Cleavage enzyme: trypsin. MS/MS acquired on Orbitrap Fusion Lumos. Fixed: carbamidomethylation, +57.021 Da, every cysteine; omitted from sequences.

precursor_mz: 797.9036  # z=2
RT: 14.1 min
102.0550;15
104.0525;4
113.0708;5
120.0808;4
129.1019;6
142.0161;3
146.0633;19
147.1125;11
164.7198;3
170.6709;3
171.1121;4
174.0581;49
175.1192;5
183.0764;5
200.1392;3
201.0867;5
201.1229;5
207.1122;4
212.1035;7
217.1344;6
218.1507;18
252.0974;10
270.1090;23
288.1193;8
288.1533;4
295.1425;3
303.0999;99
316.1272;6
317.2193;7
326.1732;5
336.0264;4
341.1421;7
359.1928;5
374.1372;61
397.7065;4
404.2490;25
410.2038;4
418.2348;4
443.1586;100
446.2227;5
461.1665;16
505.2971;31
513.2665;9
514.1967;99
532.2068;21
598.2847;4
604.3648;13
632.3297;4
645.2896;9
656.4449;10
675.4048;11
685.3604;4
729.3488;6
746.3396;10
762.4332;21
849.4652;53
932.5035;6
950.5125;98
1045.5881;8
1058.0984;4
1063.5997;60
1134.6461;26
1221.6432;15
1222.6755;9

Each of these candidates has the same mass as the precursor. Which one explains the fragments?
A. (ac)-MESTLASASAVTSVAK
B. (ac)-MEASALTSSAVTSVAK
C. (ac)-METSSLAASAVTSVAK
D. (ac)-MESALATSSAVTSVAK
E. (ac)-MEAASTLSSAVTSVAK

The answer is B.

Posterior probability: 0.99
Peak annotations: 102.0550 E immonium; 104.0525 M immonium; 129.1019 y1-H2O; 146.0633 a1; 147.1125 y1; 171.1121 internal AV; 174.0581 b1; 183.0764 internal EA-H2O; 200.1392 y2-H2O; 201.0867 internal EA; 201.1229 y2-NH3; 218.1507 y2; 270.1090 internal EAS-H2O; 288.1193 internal EAS; 288.1533 internal VTS; 303.0999 b2; 317.2193 y3; 359.1928 internal SAVT; 374.1372 b3; 404.2490 y4; 443.1586 b4-H2O; 461.1665 b4; 505.2971 y5; 514.1967 b5-H2O; 532.2068 b5; 604.3648 y6; 645.2896 b6; 675.4048 y7; 746.3396 b7; 762.4332 y8; 849.4652 y9; 932.5035 y10-H2O; 950.5125 y10; 1045.5881 y11-H2O; 1063.5997 y11